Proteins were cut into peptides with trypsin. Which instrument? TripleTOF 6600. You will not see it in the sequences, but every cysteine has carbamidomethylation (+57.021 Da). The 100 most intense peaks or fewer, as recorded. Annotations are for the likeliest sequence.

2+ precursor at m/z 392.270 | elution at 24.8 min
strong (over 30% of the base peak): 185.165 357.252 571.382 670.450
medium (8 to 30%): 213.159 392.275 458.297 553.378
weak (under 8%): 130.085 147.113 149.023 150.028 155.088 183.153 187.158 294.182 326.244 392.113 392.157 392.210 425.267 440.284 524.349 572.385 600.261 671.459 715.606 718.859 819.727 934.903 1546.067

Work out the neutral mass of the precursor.
The m/z less the proton mass (1.00728), all multiplied by 2, is 782.525 Da.

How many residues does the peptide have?
7 residues in total.

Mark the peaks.
mz,ion
147.113,y1
357.252,y3
458.297,y4
571.382,y5
670.450,y6
213.159,b2
326.244,b3
524.349,b5
130.085,y1-NH3
440.284,y4-H2O
185.165,a2
572.385,y5 isotope
671.459,y6 isotope

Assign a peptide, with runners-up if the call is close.
LVITPIK
Chance of being right: 95%